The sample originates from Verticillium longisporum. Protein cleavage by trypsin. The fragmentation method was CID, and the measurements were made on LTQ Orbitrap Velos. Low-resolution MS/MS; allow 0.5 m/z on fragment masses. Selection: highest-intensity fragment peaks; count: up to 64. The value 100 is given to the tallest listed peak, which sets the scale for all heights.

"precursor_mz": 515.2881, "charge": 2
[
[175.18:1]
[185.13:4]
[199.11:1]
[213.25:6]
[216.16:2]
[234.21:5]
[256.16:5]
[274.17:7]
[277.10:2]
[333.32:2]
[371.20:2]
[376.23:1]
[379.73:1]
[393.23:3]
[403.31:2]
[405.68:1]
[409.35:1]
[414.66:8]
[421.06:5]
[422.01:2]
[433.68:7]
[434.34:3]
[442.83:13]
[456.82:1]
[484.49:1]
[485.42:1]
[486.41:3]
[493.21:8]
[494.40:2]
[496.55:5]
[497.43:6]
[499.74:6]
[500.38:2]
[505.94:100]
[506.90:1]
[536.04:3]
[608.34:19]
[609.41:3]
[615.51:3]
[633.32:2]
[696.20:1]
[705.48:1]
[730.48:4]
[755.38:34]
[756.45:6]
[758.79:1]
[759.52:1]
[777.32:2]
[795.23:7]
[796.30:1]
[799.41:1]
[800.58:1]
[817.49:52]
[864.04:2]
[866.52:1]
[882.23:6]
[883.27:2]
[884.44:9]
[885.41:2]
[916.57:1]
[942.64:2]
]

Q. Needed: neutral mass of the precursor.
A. Computed: 1028.562 Da. Method: (m/z − 1.00728) × 2.

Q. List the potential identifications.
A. IVSDNNIVR (very high, 99%)

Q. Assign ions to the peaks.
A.
- b2, 213.25
- y2-18, 256.16
- y2, 274.17
- p-18^2+, 505.94
- y5, 615.51
- y6, 730.48
- b7, 756.45
- y7, 817.49

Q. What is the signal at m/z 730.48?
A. You are looking at y6 at m/z 730.48, which corresponds to the last 6 residues (DNNIVR), charge 1+.

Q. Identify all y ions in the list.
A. y2, y5, y6 and y7.

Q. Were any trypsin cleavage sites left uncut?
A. None.

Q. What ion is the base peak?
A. m/z 505.94: p-18^2+, the whole peptide after loss of water.